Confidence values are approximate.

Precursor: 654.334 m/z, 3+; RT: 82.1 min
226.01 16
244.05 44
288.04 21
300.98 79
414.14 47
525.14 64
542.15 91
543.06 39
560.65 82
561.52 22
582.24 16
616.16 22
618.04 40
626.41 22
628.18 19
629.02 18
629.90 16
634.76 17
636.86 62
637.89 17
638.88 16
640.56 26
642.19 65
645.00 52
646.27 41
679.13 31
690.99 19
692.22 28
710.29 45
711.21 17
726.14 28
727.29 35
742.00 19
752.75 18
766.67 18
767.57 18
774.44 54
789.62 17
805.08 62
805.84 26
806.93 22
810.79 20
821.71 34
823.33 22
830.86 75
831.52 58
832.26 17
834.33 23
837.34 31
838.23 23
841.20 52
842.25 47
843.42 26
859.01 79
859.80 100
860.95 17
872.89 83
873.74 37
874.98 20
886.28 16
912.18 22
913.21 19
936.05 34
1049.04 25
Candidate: SEAYDIQELADALQLGPK, probability 99%
Calculated monoisotopic mass: 1959.9789 Da
Backbone bonds with an ion: 10 of 17
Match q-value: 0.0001
Neutral mass: 1959.980 Da
Identified fragments:
244.05  y2+
300.98  y3+
414.14  y4+
542.15  y5+
841.20  y8+
642.19  y12++
837.34  y15++
872.89  y16++
288.04  b3+
679.13  b6+
525.14  b9++
560.65  b10++
618.04  b11++
710.29  b13++
774.44  b14++
830.86  b15++
859.80  b16++
823.33  y8-H2O+
821.71  b15-H2O++
226.01  y2-H2O+ or b4++
543.06  y5+ 13C

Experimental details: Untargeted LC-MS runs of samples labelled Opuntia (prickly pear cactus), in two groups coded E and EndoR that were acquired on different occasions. Peptides were produced with trypsin as the protease. Fragmentation used: CID. Fragment tolerance: 0.5 m/z.